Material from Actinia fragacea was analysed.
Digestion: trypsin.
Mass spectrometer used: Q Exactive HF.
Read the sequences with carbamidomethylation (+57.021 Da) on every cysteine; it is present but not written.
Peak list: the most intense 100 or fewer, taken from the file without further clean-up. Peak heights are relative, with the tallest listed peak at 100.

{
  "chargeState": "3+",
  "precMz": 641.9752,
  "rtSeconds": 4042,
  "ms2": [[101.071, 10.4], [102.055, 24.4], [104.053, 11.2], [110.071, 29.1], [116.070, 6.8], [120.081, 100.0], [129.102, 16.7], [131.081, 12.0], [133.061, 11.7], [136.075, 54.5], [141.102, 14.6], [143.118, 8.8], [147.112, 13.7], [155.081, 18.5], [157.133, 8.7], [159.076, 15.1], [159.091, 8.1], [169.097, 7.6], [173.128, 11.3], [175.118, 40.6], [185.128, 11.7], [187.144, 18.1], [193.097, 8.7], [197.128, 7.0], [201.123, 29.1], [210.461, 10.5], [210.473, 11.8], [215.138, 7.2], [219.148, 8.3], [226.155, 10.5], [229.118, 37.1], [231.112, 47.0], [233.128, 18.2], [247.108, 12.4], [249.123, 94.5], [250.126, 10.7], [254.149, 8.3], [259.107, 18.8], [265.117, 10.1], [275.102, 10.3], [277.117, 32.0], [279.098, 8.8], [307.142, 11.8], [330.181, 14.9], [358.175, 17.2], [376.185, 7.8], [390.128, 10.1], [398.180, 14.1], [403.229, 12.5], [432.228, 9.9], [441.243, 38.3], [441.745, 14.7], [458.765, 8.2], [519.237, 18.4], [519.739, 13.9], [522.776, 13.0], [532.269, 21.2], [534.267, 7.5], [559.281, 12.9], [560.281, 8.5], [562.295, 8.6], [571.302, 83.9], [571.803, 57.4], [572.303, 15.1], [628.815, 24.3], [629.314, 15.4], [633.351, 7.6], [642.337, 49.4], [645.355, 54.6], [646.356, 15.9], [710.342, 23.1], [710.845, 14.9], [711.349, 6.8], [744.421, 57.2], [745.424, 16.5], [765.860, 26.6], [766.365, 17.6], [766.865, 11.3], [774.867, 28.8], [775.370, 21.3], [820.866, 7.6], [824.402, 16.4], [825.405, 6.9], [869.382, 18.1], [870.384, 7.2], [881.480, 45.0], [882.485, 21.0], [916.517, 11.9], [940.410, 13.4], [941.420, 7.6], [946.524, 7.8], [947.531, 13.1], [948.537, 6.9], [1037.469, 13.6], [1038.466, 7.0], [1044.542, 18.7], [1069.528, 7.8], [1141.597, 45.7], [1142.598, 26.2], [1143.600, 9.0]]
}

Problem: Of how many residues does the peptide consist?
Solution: Number of residues: 15.

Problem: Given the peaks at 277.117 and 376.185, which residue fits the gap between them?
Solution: A difference of 99.068 is observed; it matches valine (V), residue mass 99.068.

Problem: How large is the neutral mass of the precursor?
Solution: 1922.904 Da, the result of (m/z minus 1.00728) times 3.

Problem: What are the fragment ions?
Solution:
ion	m/z
immonium F	120.081
a2	249.123
y9^2	571.302
y9^2 iso1	571.803
y6	744.421
y5	645.355
immonium Y	136.075
y9	1141.597
y7	881.480
y1	175.118
y7^2	441.243
internal VE	229.118
b2	277.117
internal VE-CO	201.123
immonium H	110.071
y12^2	774.867
y12-H2O^2	765.860
y9 iso1	1142.598
a1	102.055
y10^2	628.815
y11^2	710.342
y12^2 iso1	775.370
y4	532.269
y7 iso1	882.485
b2-H2O	259.107
y8	1044.542
y12-H2O^2 iso1	766.365
b3-H2O	358.175
y6 iso1	745.424
y13^2	824.402
y5 iso1	646.356
y10^2 iso1	629.314
y9^2 iso2	572.303
y11^2 iso1	710.845
y7^2 iso1	441.745
internal PYH	398.180
y8^2	522.776
y3	403.229
y12-H2O^2 iso2	766.865
a2 iso1	250.126
y9 iso2	1143.600
internal YD	279.098
y9-H2O^2	562.295
b3	376.185
y11^2 iso2	711.349

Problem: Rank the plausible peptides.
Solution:
* EFVEYDPYHVLEIDR: 0.99